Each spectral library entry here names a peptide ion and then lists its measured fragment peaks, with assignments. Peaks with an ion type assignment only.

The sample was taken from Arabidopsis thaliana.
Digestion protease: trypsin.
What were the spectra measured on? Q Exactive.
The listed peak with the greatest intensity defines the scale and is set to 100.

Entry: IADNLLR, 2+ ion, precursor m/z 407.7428
157.133=16(a2)  158.092=1(y1-NH3)  175.118=11(y1)  185.127=9(b2)  199.180=3(LL-CO internal)
227.173=1(LL internal)  230.076=2(DN internal)  271.176=2(y2-NH3)  288.202=7(y2)  300.154=2(b3)
301.112=3(ADN internal)  343.161=3(DNL internal)  384.263=1(y3-NH3)  401.286=3(y3)  515.326=25(y4)
613.330=4(y5-NH3)  630.354=66(y5)  684.370=4(y6-NH3)  701.392=100(y6)
Estimated probability: 99%

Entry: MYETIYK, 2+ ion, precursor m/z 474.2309
147.112=18(y1)  187.143=8(TI-CO internal)  213.086=7(ET-H2O internal)  215.138=8(TI internal)  231.095=5(ET internal)
267.115=89(a2)  277.155=5(IY internal)  292.166=7(y2-H2O)  295.107=11(b2)  310.175=58(y2)
326.169=12(ETI-H2O internal)  344.182=7(ETI internal)  376.149=14(YET-H2O internal)  394.161=19(YET internal)  423.261=10(y3)
524.302=25(y4)  635.338=9(y5-H2O)  653.348=64(y5)  798.388=8(y6-H2O)  816.407=100(y6)
Estimated probability: 99%

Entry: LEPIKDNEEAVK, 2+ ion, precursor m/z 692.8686
147.112=4(y1)  183.148=8(PI-CO internal)  211.143=4(PI internal)  215.138=10(a2)  227.100=2(EP internal)
243.133=10(b2)  246.178=3(y2)  317.219=2(y3)  339.237=3(PIK internal)  340.185=2(b3)
446.260=1(y4)  466.735=7(y8++)  523.279=1(y9++)  562.800=2(y10-H2O++)  571.802=100(y10++)
627.318=8(y11-H2O++)  636.326=5(y11++)  786.365=1(y7-H2O)  804.369=10(y7)  932.463=17(y8)
1045.555=5(y9)  1142.598=26(y10)
Estimated probability: 99%

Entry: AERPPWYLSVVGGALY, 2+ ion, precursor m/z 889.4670
173.127=5(LS-CO internal)  182.079=11(y1)  185.126=7(AL internal)  186.086=13(GGA internal)  187.106=6(SV internal)
201.085=6(b2)  201.123=12(LS internal)  214.116=5(VGG internal)  242.147=11(GAL internal)  285.153=14(VGGA internal)
295.163=32(y2)  299.169=26(GGAL internal)  357.185=17(b3)  507.260=7(b8++)  541.769=26(b9-H2O++)
550.778=26(b9++)  579.303=10(y6)  591.306=69(b10-H2O++)  600.311=28(b10++)  649.839=30(b11++)
657.334=11(PPWYL internal)  678.363=12(b12++)  697.861=12(b13-H2O++)  706.860=68(b13++)  742.381=69(b14++)
798.918=17(b15++)  900.436=26(b7)  1013.510=36(b8)  1082.522=20(b9-H2O)  1100.547=41(b9)
1199.611=80(b10)  1270.677=33(a11)  1298.681=65(b11)  1355.700=17(b12)  1455.771=41(a14)
1483.761=100(b14)
Estimated probability: 99%